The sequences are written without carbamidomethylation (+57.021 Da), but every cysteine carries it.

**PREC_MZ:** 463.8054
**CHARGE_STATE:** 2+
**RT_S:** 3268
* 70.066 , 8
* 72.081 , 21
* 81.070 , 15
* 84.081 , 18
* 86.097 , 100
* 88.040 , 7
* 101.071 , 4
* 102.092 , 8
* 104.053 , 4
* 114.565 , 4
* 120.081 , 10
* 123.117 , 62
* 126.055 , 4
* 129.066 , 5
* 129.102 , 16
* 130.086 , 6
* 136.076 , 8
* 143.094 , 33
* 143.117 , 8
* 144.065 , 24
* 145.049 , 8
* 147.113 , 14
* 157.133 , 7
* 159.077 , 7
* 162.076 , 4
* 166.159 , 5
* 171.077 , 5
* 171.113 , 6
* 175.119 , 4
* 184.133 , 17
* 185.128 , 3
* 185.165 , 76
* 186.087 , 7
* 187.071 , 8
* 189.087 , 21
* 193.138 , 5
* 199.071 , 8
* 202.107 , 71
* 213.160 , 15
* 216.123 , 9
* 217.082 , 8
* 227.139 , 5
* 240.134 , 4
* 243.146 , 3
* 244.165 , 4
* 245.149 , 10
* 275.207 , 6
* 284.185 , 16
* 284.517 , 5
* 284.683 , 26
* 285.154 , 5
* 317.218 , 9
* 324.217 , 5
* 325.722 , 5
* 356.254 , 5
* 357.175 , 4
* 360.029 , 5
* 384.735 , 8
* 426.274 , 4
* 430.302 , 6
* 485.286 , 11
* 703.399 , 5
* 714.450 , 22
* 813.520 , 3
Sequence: LVGQVLGLK
ID confidence: 0.99
Modifications: none
Theoretical neutral mass: 925.5961 Da
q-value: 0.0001
Protein match: protein-synthesizing GTPase (EIF2S3, D8LMY1)
Observed mass: 925.596 Da
Order taken from the database: G3-V5, G7-L8
Fragment annotation: {"y1": 147.113, "y3": 317.218, "y4": 430.302, "y7": 714.450, "y8": 813.520, "b2": 213.160, "y1-H2O": 129.102, "y1-NH3": 130.086, "a2": 185.165, "internal VGQ": 285.154, "imm(V)": 72.081, "imm(K-NH3)": 84.081, "imm(L/I)": 86.097, "imm(Q)": 101.071}

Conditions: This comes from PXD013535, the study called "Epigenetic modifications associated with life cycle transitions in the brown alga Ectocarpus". The origin of the sample is Ectocarpus siliculosus. The sample: strain: Ec32; material: histones from isolated nuclei; extract: acid-extracted histones, SDS-PAGE gel band, protease digest. Digested with trypsin. Tandem mass spectra were obtained on Q Exactive HF-X by means of HCD fragmentation.